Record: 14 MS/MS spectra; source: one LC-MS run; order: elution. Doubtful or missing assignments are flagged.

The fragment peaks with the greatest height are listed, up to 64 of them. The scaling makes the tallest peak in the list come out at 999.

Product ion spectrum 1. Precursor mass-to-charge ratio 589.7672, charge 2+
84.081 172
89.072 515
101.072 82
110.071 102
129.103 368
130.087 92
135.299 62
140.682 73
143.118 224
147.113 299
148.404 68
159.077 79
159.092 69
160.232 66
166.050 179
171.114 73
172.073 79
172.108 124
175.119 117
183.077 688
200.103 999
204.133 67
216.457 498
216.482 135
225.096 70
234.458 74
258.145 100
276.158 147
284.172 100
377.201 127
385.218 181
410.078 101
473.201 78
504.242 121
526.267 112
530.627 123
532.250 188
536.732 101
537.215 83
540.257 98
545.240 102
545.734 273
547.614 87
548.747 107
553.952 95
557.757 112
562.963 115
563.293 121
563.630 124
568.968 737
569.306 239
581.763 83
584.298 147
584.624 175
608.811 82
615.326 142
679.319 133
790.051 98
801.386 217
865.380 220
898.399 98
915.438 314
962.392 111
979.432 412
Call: AQNGEFM[+15.9949]THK (confidence 99%)
Explained peaks:
84.081 172 Imm-K-NH3
89.072 515 unknown
101.072 82 Imm-Q
110.071 102 Imm-H
129.103 368 y1-H2O
130.087 92 y1-NH3
135.299 62 unknown
140.682 73 unknown
143.118 224 unknown
147.113 299 y1
148.404 68 unknown
159.077 79 unknown
159.092 69 unknown
160.232 66 unknown
166.050 179 unknown
171.114 73 unknown
172.073 79 unknown
172.108 124 a2
175.119 117 unknown
183.077 688 b2-NH3
200.103 999 b2
204.133 67 unknown
216.457 498 unknown
216.482 135 unknown
225.096 70 unknown
234.458 74 unknown
258.145 100 unknown
276.158 147 unknown
284.172 100 y2
377.201 127 unknown
385.218 181 y3
410.078 101 unknown
473.201 78 unknown
504.242 121 unknown
526.267 112 unknown
530.627 123 unknown
532.250 188 y4
536.732 101 unknown
537.215 83 unknown
540.257 98 unknown
545.240 102 y9-H2O 2+
545.734 273 y9-NH3 2+
547.614 87 unknown
548.747 107 unknown
553.952 95 unknown
557.757 112 unknown
562.963 115 unknown
563.293 121 unknown
563.630 124 unknown
568.968 737 unknown
569.306 239 unknown
581.763 83 unknown
584.298 147 unknown
584.624 175 unknown
608.811 82 unknown
615.326 142 y5-CH4SO
679.319 133 y5
790.051 98 unknown
801.386 217 y7-CH4SO
865.380 220 y7
898.399 98 unknown
915.438 314 unknown
962.392 111 y8-NH3
979.432 412 y8

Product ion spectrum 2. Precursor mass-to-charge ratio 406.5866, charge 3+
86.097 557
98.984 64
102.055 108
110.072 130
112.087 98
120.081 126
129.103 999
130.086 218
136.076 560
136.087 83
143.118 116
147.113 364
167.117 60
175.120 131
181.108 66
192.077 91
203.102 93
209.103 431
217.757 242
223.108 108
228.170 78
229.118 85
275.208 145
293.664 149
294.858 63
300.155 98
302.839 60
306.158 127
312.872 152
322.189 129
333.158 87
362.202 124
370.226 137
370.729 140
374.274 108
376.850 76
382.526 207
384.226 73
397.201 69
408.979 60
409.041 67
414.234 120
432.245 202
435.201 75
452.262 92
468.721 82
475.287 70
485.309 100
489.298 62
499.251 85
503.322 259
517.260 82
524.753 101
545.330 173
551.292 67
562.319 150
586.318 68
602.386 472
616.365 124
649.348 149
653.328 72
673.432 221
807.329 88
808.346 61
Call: KTTTIAVEVKK (confidence 99%)
Explained peaks:
86.097 557 Imm-L/I
98.984 64 unknown
102.055 108 Imm-E
110.072 130 unknown
112.087 98 unknown
120.081 126 unknown
129.103 999 y1-H2O
130.086 218 y1-NH3
136.076 560 unknown
136.087 83 unknown
143.118 116 unknown
147.113 364 y1
167.117 60 unknown
175.120 131 unknown
181.108 66 unknown
192.077 91 unknown
203.102 93 unknown
209.103 431 unknown
217.757 242 unknown
223.108 108 unknown
228.170 78 unknown
229.118 85 unknown
275.208 145 y2
293.664 149 unknown
294.858 63 unknown
300.155 98 AVE internal
302.839 60 unknown
306.158 127 unknown
312.872 152 unknown
322.189 129 unknown
333.158 87 unknown
362.202 124 unknown
370.226 137 unknown
370.729 140 unknown
374.274 108 y3
376.850 76 unknown
382.526 207 unknown
384.226 73 unknown
397.201 69 unknown
408.979 60 unknown
409.041 67 unknown
414.234 120 b4-H2O
432.245 202 b4
435.201 75 unknown
452.262 92 unknown
468.721 82 unknown
475.287 70 unknown
485.309 100 y4-H2O
489.298 62 unknown
499.251 85 unknown
503.322 259 y4
517.260 82 unknown
524.753 101 unknown
545.330 173 b5
551.292 67 unknown
562.319 150 unknown
586.318 68 unknown
602.386 472 y5
616.365 124 b6
649.348 149 unknown
653.328 72 unknown
673.432 221 y6
807.329 88 unknown
808.346 61 unknown

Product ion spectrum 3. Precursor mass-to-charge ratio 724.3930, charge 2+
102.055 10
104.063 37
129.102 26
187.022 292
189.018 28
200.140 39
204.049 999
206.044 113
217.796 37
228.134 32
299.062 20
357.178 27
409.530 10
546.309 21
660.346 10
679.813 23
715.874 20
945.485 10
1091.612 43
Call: NLEPKYKELGEK (confidence 60%)
Explained peaks:
102.055 10 Imm-E
104.063 37 unknown
129.102 26 y1-H2O
187.022 292 unknown
189.018 28 unknown
200.140 39 a2
204.049 999 unknown
206.044 113 unknown
217.796 37 unknown
228.134 32 b2
299.062 20 unknown
357.178 27 b3
409.530 10 unknown
546.309 21 y9 2+
660.346 10 unknown
679.813 23 unknown
715.874 20 precursor-NH3 2+
945.485 10 unknown
1091.612 43 y9

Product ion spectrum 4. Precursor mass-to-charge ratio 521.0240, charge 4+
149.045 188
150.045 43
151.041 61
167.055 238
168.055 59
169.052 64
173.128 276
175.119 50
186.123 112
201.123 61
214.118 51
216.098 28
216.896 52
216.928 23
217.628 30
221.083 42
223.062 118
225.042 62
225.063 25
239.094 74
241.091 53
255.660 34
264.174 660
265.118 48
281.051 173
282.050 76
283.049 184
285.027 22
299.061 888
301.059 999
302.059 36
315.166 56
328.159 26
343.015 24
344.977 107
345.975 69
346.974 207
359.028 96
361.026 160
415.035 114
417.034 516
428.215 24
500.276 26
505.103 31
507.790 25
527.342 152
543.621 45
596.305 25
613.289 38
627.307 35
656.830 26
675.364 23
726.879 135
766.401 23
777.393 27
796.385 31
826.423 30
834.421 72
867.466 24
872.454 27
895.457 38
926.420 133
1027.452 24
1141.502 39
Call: TVNVNTPGQSEKPSDPRVR (confidence 90%)
Explained peaks:
149.045 188 unknown
150.045 43 unknown
151.041 61 unknown
167.055 238 unknown
168.055 59 unknown
169.052 64 unknown
173.128 276 a2
175.119 50 y1
186.123 112 unknown
201.123 61 b2
214.118 51 unknown
216.098 28 unknown
216.896 52 unknown
216.928 23 unknown
217.628 30 unknown
221.083 42 unknown
223.062 118 unknown
225.042 62 unknown
225.063 25 unknown
239.094 74 unknown
241.091 53 unknown
255.660 34 y4-NH3 2+
264.174 660 y4 2+
265.118 48 unknown
281.051 173 unknown
282.050 76 unknown
283.049 184 unknown
285.027 22 unknown
299.061 888 unknown
301.059 999 unknown
302.059 36 unknown
315.166 56 b3
328.159 26 NVN internal
343.015 24 unknown
344.977 107 unknown
345.975 69 unknown
346.974 207 unknown
359.028 96 unknown
361.026 160 unknown
415.035 114 unknown
417.034 516 unknown
428.215 24 KPSD internal
500.276 26 unknown
505.103 31 unknown
507.790 25 unknown
527.342 152 y4
543.621 45 unknown
596.305 25 unknown
613.289 38 unknown
627.307 35 PGQSEK internal
656.830 26 unknown
675.364 23 unknown
726.879 135 y13 2+
766.401 23 unknown
777.393 27 unknown
796.385 31 unknown
826.423 30 unknown
834.421 72 y15 2+
867.466 24 unknown
872.454 27 unknown
895.457 38 unknown
926.420 133 unknown
1027.452 24 unknown
1141.502 39 unknown

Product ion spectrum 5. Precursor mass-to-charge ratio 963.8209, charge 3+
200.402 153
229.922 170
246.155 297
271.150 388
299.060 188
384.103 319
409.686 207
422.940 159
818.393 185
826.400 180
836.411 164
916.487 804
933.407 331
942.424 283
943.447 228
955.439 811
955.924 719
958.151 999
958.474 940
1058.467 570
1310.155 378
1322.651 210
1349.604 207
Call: GGRPGLSSLPPRGPHHLDNSSPGPGSEAR (confidence 60%)
Explained peaks:
200.402 153 unknown
229.922 170 unknown
246.155 297 y2
271.150 388 b3
299.060 188 unknown
384.103 319 unknown
409.686 207 unknown
422.940 159 unknown
818.393 185 unknown
826.400 180 unknown
836.411 164 unknown
916.487 804 b18 2+
933.407 331 unknown
942.424 283 unknown
943.447 228 unknown
955.439 811 unknown
955.924 719 unknown
958.151 999 precursor-NH3 3+
958.474 940 unknown
1058.467 570 unknown
1310.155 378 y26 2+
1322.651 210 b27 2+
1349.604 207 unknown

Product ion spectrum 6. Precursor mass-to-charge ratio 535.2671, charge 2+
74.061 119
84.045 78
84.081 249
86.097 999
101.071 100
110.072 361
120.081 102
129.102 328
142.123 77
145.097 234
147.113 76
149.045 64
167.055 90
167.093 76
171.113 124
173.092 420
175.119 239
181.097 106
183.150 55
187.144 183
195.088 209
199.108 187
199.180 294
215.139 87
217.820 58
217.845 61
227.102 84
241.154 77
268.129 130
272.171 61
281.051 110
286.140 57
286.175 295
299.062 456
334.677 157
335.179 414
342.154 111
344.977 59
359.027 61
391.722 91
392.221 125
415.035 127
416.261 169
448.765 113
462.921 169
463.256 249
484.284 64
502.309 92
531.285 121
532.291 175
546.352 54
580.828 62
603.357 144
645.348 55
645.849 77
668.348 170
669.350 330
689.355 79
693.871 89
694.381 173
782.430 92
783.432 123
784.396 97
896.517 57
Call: TPEPEAAQAR (confidence 60%)
Explained peaks:
74.061 119 a1
84.045 78 Imm-E-H2O
84.081 249 unknown
86.097 999 unknown
101.071 100 Imm-Q
110.072 361 unknown
120.081 102 unknown
129.102 328 unknown
142.123 77 unknown
145.097 234 unknown
147.113 76 unknown
149.045 64 unknown
167.055 90 unknown
167.093 76 unknown
171.113 124 a2
173.092 420 unknown
175.119 239 y1
181.097 106 b2-H2O
183.150 55 unknown
187.144 183 unknown
195.088 209 unknown
199.108 187 b2
199.180 294 unknown
215.139 87 unknown
217.820 58 unknown
217.845 61 unknown
227.102 84 unknown
241.154 77 unknown
268.129 130 unknown
272.171 61 unknown
281.051 110 unknown
286.140 57 unknown
286.175 295 unknown
299.062 456 unknown
334.677 157 unknown
335.179 414 unknown
342.154 111 unknown
344.977 59 unknown
359.027 61 unknown
391.722 91 unknown
392.221 125 unknown
415.035 127 unknown
416.261 169 unknown
448.765 113 unknown
462.921 169 unknown
463.256 249 unknown
484.284 64 unknown
502.309 92 unknown
531.285 121 unknown
532.291 175 unknown
546.352 54 unknown
580.828 62 unknown
603.357 144 unknown
645.348 55 unknown
645.849 77 unknown
668.348 170 unknown
669.350 330 unknown
689.355 79 unknown
693.871 89 unknown
694.381 173 unknown
782.430 92 unknown
783.432 123 unknown
784.396 97 unknown
896.517 57 unknown
Likely also present: TALIHDGLAR/2 at m/z 533.80, with b2 173.09, b3 286.18, y4 416.26, y5 531.29, y6 668.35

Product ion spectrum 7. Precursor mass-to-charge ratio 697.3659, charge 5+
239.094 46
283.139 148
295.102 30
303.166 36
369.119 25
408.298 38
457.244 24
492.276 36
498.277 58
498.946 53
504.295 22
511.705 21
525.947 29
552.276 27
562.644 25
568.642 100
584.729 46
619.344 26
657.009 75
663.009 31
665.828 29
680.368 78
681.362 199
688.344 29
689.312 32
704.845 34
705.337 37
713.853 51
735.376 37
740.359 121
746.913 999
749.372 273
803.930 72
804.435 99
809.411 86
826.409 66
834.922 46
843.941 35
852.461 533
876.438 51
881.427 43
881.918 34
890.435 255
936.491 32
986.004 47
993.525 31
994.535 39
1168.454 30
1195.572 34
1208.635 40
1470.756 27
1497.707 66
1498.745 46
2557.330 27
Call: SKSPGVRQPGSNSGSAPGQPNPGTARPTLSSGPVPR (confidence 90%)
Explained peaks:
239.094 46 unknown
283.139 148 QPG internal
295.102 30 unknown
303.166 36 b3
369.119 25 unknown
408.298 38 unknown
457.244 24 b5
492.276 36 unknown
498.277 58 y15 3+
498.946 53 unknown
504.295 22 unknown
511.705 21 unknown
525.947 29 unknown
552.276 27 unknown
562.644 25 unknown
568.642 100 y17 3+
584.729 46 unknown
619.344 26 unknown
657.009 75 unknown
663.009 31 unknown
665.828 29 unknown
680.368 78 unknown
681.362 199 y7-H2O
688.344 29 unknown
689.312 32 unknown
704.845 34 b15-H2O 2+
705.337 37 b15-NH3 2+
713.853 51 b15 2+
735.376 37 unknown
740.359 121 b16-H2O 2+
746.913 999 y15 2+
749.372 273 b16 2+
803.930 72 y16 2+
804.435 99 y16 2+ isotope
809.411 86 unknown
826.409 66 b18 2+
834.922 46 unknown
843.941 35 y17-NH3 2+
852.461 533 y17 2+
876.438 51 unknown
881.427 43 b19-H2O 2+
881.918 34 b19-NH3 2+
890.435 255 b19 2+
936.491 32 y19-NH3 2+
986.004 47 unknown
993.525 31 y20 2+
994.535 39 b10
1168.454 30 unknown
1195.572 34 unknown
1208.635 40 unknown
1470.756 27 unknown
1497.707 66 unknown
1498.745 46 unknown
2557.330 27 unknown

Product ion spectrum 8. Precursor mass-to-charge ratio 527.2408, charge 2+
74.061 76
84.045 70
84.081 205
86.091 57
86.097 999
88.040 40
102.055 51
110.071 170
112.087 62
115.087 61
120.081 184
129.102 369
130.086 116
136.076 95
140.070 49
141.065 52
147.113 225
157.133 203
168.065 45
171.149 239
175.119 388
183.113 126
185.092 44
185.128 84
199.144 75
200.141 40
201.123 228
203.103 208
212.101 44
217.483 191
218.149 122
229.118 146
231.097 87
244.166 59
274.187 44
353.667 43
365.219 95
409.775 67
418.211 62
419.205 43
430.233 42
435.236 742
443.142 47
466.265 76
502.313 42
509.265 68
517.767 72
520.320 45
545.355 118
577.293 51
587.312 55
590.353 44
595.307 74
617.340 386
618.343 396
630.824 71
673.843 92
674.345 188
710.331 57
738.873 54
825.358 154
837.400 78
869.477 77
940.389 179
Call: LDDDETFAK (confidence 99%)
Explained peaks:
74.061 76 Imm-T
84.045 70 Imm-E-H2O
84.081 205 Imm-K-NH3
86.091 57 unknown
86.097 999 Imm-L/I
88.040 40 Imm-D
102.055 51 Imm-E
110.071 170 unknown
112.087 62 unknown
115.087 61 unknown
120.081 184 Imm-F
129.102 369 y1-H2O
130.086 116 y1-NH3
136.076 95 unknown
140.070 49 unknown
141.065 52 unknown
147.113 225 y1
157.133 203 unknown
168.065 45 unknown
171.149 239 unknown
175.119 388 unknown
183.113 126 unknown
185.092 44 unknown
185.128 84 unknown
199.144 75 unknown
200.141 40 y2-H2O
201.123 228 a2
203.103 208 unknown
212.101 44 unknown
217.483 191 unknown
218.149 122 y2
229.118 146 b2
231.097 87 unknown
244.166 59 unknown
274.187 44 unknown
353.667 43 unknown
365.219 95 y3
409.775 67 unknown
418.211 62 unknown
419.205 43 unknown
430.233 42 unknown
435.236 742 unknown
443.142 47 unknown
466.265 76 y4
502.313 42 unknown
509.265 68 unknown
517.767 72 unknown
520.320 45 unknown
545.355 118 unknown
577.293 51 y5-H2O
587.312 55 unknown
590.353 44 unknown
595.307 74 y5
617.340 386 unknown
618.343 396 unknown
630.824 71 unknown
673.843 92 unknown
674.345 188 unknown
710.331 57 y6
738.873 54 unknown
825.358 154 y7
837.400 78 unknown
869.477 77 unknown
940.389 179 y8

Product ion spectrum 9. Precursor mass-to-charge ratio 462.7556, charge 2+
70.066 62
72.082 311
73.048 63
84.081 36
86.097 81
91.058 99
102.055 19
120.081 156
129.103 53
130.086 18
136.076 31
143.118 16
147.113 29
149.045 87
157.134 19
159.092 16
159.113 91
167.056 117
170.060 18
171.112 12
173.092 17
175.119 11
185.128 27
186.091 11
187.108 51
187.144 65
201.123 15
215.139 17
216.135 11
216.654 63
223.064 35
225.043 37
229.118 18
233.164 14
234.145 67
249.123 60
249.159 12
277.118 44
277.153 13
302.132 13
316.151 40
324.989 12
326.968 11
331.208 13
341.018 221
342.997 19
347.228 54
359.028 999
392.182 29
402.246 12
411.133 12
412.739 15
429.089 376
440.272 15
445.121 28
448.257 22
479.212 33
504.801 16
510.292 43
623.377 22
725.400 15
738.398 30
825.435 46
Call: VSDIYLSK (confidence 99%)
Explained peaks:
70.066 62 unknown
72.082 311 Imm-V
73.048 63 unknown
84.081 36 Imm-K-NH3
86.097 81 Imm-L/I
91.058 99 unknown
102.055 19 unknown
120.081 156 unknown
129.103 53 y1-H2O
130.086 18 y1-NH3
136.076 31 Imm-Y
143.118 16 unknown
147.113 29 y1
149.045 87 unknown
157.134 19 unknown
159.092 16 unknown
159.113 91 a2
167.056 117 unknown
170.060 18 unknown
171.112 12 unknown
173.092 17 unknown
175.119 11 unknown
185.128 27 unknown
186.091 11 unknown
187.108 51 b2
187.144 65 unknown
201.123 15 unknown
215.139 17 unknown
216.135 11 y2-H2O
216.654 63 unknown
223.064 35 unknown
225.043 37 unknown
229.118 18 unknown
233.164 14 unknown
234.145 67 y2
249.123 60 unknown
249.159 12 unknown
277.118 44 unknown
277.153 13 unknown
302.132 13 b3
316.151 40 SDI internal
324.989 12 unknown
326.968 11 unknown
331.208 13 unknown
341.018 221 unknown
342.997 19 unknown
347.228 54 y3
359.028 999 unknown
392.182 29 DIY internal
402.246 12 unknown
411.133 12 unknown
412.739 15 unknown
429.089 376 unknown
440.272 15 unknown
445.121 28 unknown
448.257 22 unknown
479.212 33 SDIY internal
504.801 16 unknown
510.292 43 y4
623.377 22 y5
725.400 15 unknown
738.398 30 y6
825.435 46 y7

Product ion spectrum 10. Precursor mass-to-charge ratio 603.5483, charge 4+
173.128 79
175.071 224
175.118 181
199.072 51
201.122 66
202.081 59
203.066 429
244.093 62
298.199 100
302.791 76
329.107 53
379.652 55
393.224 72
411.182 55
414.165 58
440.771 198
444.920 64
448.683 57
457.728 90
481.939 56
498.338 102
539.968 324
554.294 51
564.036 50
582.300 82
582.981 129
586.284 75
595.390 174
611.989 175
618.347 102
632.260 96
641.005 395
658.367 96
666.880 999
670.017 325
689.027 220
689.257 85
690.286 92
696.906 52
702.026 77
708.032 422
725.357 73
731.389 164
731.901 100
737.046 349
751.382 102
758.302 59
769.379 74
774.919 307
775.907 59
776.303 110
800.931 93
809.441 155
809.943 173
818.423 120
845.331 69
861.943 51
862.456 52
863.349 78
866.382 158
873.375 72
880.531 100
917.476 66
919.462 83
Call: ERSDSGGSSSEPFERHAPPLLR (confidence 99%)
Explained peaks:
173.128 79 unknown
175.071 224 unknown
175.118 181 y1
199.072 51 unknown
201.122 66 unknown
202.081 59 SGG internal
203.066 429 unknown
244.093 62 unknown
298.199 100 y5 2+
302.791 76 unknown
329.107 53 unknown
379.652 55 b8-H2O 2+
393.224 72 unknown
411.182 55 unknown
414.165 58 unknown
440.771 198 unknown
444.920 64 y11 3+
448.683 57 unknown
457.728 90 unknown
481.939 56 unknown
498.338 102 y4
539.968 324 unknown
554.294 51 unknown
564.036 50 unknown
582.300 82 unknown
582.981 129 unknown
586.284 75 unknown
595.390 174 y5
611.989 175 unknown
618.347 102 y10 2+
632.260 96 b6
641.005 395 unknown
658.367 96 y11-NH3 2+
666.880 999 y11 2+
670.017 325 unknown
689.027 220 unknown
689.257 85 unknown
690.286 92 unknown
696.906 52 unknown
702.026 77 unknown
708.032 422 unknown
725.357 73 unknown
731.389 164 y12 2+
731.901 100 unknown
737.046 349 unknown
751.382 102 unknown
758.302 59 b8-H2O
769.379 74 unknown
774.919 307 y13 2+
775.907 59 unknown
776.303 110 b8
800.931 93 unknown
809.441 155 y14-H2O 2+
809.943 173 y14-H2O 2+ isotope
818.423 120 y14 2+
845.331 69 b9-H2O
861.943 51 y15 2+
862.456 52 unknown
863.349 78 b9
866.382 158 unknown
873.375 72 b16 2+
880.531 100 unknown
917.476 66 unknown
919.462 83 unknown

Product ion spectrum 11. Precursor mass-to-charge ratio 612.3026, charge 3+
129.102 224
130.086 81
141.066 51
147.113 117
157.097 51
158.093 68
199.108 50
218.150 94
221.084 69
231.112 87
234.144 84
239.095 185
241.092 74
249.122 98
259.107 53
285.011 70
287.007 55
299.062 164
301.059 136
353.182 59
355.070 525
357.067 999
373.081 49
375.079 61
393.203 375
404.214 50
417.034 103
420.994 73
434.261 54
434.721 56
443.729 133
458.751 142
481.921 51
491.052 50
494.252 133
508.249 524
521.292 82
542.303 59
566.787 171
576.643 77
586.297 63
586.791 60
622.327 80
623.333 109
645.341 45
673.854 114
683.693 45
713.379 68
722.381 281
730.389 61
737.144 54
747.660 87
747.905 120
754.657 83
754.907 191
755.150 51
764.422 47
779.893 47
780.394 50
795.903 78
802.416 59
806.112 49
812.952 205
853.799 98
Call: EFDPTITDGSLSGPSRR (confidence 90%)
Explained peaks:
129.102 224 unknown
130.086 81 unknown
141.066 51 unknown
147.113 117 unknown
157.097 51 unknown
158.093 68 y1-NH3
199.108 50 unknown
218.150 94 unknown
221.084 69 unknown
231.112 87 unknown
234.144 84 unknown
239.095 185 unknown
241.092 74 unknown
249.122 98 a2
259.107 53 b2-H2O
285.011 70 unknown
287.007 55 unknown
299.062 164 unknown
301.059 136 unknown
353.182 59 unknown
355.070 525 unknown
357.067 999 unknown
373.081 49 unknown
375.079 61 unknown
393.203 375 unknown
404.214 50 unknown
417.034 103 unknown
420.994 73 unknown
434.261 54 unknown
434.721 56 unknown
443.729 133 unknown
458.751 142 y9 2+
481.921 51 y14 3+
491.052 50 unknown
494.252 133 unknown
508.249 524 unknown
521.292 82 unknown
542.303 59 unknown
566.787 171 y11 2+
576.643 77 unknown
586.297 63 unknown
586.791 60 unknown
622.327 80 unknown
623.333 109 y12 2+
645.341 45 unknown
673.854 114 y13 2+
683.693 45 unknown
713.379 68 y14-H2O 2+
722.381 281 y14 2+
730.389 61 unknown
737.144 54 unknown
747.660 87 unknown
747.905 120 unknown
754.657 83 unknown
754.907 191 unknown
755.150 51 unknown
764.422 47 unknown
779.893 47 y15 2+
780.394 50 y15 2+ isotope
795.903 78 unknown
802.416 59 unknown
806.112 49 unknown
812.952 205 unknown
853.799 98 unknown

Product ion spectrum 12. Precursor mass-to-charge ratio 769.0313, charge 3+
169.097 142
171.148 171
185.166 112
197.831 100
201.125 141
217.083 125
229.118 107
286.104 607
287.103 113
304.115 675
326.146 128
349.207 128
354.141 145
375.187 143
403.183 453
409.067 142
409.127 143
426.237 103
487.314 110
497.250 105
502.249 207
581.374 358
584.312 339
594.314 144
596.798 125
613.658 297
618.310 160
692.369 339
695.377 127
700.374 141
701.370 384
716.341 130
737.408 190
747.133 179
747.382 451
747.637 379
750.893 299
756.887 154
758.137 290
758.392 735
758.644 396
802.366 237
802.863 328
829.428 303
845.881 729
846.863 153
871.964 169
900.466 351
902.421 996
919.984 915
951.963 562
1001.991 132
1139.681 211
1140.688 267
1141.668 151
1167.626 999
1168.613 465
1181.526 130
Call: SSEVVLSGDDEDYQRIYTTK (confidence 90%)
Explained peaks:
169.097 142 unknown
171.148 171 unknown
185.166 112 unknown
197.831 100 unknown
201.125 141 unknown
217.083 125 unknown
229.118 107 unknown
286.104 607 b3-H2O
287.103 113 unknown
304.115 675 b3
326.146 128 unknown
349.207 128 y3
354.141 145 unknown
375.187 143 a4
403.183 453 b4
409.067 142 unknown
409.127 143 unknown
426.237 103 unknown
487.314 110 unknown
497.250 105 unknown
502.249 207 b5
581.374 358 unknown
584.312 339 unknown
594.314 144 y9 2+
596.798 125 unknown
613.658 297 unknown
618.310 160 unknown
692.369 339 unknown
695.377 127 unknown
700.374 141 unknown
701.370 384 unknown
716.341 130 y11 2+
737.408 190 unknown
747.133 179 unknown
747.382 451 unknown
747.637 379 unknown
750.893 299 unknown
756.887 154 unknown
758.137 290 unknown
758.392 735 unknown
758.644 396 unknown
802.366 237 y13 2+
802.863 328 y13 2+ isotope
829.428 303 unknown
845.881 729 y14 2+
846.863 153 unknown
871.964 169 unknown
900.466 351 unknown
902.421 996 y15 2+
919.984 915 unknown
951.963 562 y16 2+
1001.991 132 unknown
1139.681 211 unknown
1140.688 267 unknown
1141.668 151 unknown
1167.626 999 unknown
1168.613 465 unknown
1181.526 130 unknown

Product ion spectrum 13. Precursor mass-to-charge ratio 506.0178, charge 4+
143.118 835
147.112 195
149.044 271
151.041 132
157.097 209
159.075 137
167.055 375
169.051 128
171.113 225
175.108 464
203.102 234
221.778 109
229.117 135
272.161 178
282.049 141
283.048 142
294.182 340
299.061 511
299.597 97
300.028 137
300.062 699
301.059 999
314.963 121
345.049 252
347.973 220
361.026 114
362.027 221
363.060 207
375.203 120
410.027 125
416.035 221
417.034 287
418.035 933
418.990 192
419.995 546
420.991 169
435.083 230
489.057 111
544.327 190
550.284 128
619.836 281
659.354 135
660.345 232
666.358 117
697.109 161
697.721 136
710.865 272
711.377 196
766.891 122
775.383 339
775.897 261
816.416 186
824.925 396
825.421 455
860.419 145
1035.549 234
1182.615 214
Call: TTGIVETHFTFKDLHFK (confidence 99%)
Explained peaks:
143.118 835 unknown
147.112 195 y1
149.044 271 unknown
151.041 132 unknown
157.097 209 unknown
159.075 137 unknown
167.055 375 unknown
169.051 128 unknown
171.113 225 unknown
175.108 464 a2
203.102 234 b2
221.778 109 unknown
229.117 135 unknown
272.161 178 TGI internal
282.049 141 unknown
283.048 142 unknown
294.182 340 y2
299.061 511 unknown
299.597 97 unknown
300.028 137 unknown
300.062 699 unknown
301.059 999 unknown
314.963 121 unknown
345.049 252 unknown
347.973 220 unknown
361.026 114 unknown
362.027 221 unknown
363.060 207 unknown
375.203 120 unknown
410.027 125 unknown
416.035 221 unknown
417.034 287 unknown
418.035 933 unknown
418.990 192 unknown
419.995 546 unknown
420.991 169 unknown
435.083 230 unknown
489.057 111 unknown
544.327 190 y4
550.284 128 y13 3+
619.836 281 unknown
659.354 135 y5
660.345 232 y10 2+
666.358 117 unknown
697.109 161 unknown
697.721 136 unknown
710.865 272 y11 2+
711.377 196 unknown
766.891 122 y12-NH3 2+
775.383 339 y12 2+
775.897 261 unknown
816.416 186 y13-NH3 2+
824.925 396 y13 2+
825.421 455 y13 2+ isotope
860.419 145 unknown
1035.549 234 y8
1182.615 214 y9

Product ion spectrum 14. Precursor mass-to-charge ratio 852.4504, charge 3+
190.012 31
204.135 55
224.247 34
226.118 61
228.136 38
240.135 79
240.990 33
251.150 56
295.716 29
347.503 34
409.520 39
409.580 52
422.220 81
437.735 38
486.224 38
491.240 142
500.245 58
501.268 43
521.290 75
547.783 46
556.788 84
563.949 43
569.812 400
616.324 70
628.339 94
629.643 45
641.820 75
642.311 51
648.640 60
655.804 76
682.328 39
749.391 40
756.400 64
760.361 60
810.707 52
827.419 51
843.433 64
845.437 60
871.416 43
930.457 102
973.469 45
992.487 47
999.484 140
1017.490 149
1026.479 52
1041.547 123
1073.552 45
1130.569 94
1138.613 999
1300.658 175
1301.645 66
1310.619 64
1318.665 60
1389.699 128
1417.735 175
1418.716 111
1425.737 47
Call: RETIQQSSSLTSVPPTTFSLTFK (confidence 90%)
Explained peaks:
190.012 31 unknown
204.135 55 unknown
224.247 34 unknown
226.118 61 unknown
228.136 38 unknown
240.135 79 unknown
240.990 33 unknown
251.150 56 unknown
295.716 29 unknown
347.503 34 unknown
409.520 39 unknown
409.580 52 unknown
422.220 81 b7 2+
437.735 38 unknown
486.224 38 unknown
491.240 142 unknown
500.245 58 b9-H2O 2+
501.268 43 unknown
521.290 75 y9 2+
547.783 46 unknown
556.788 84 b10-H2O 2+
563.949 43 unknown
569.812 400 y10 2+
616.324 70 b11 2+
628.339 94 b5
629.643 45 unknown
641.820 75 unknown
642.311 51 unknown
648.640 60 unknown
655.804 76 unknown
682.328 39 unknown
749.391 40 b14-NH3 2+
756.400 64 b6
760.361 60 unknown
810.707 52 unknown
827.419 51 unknown
843.433 64 b7
845.437 60 unknown
871.416 43 unknown
930.457 102 b8
973.469 45 unknown
992.487 47 unknown
999.484 140 b9-H2O
1017.490 149 b9
1026.479 52 unknown
1041.547 123 y9
1073.552 45 unknown
1130.569 94 b10
1138.613 999 y10
1300.658 175 b12-H2O
1301.645 66 b12-NH3
1310.619 64 unknown
1318.665 60 b12
1389.699 128 unknown
1417.735 175 b13
1418.716 111 unknown
1425.737 47 y13

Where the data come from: In terms of species, the sample is from Mus musculus. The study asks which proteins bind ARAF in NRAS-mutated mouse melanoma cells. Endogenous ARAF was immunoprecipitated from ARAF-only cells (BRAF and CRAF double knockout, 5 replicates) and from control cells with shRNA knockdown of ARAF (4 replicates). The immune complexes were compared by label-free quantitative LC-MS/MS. Conditions of this sample: strain: NRAS-mutated mouse melanoma cells; material: cultured melanoma cells; medium: HAM F-12 with 10% fetal bovine serum; extract: anti-ARAF immunoprecipitation, on-bead tryptic digest. Enzyme used for proteolysis: trypsin. Acquired on Q Exactive HF-X with HCD.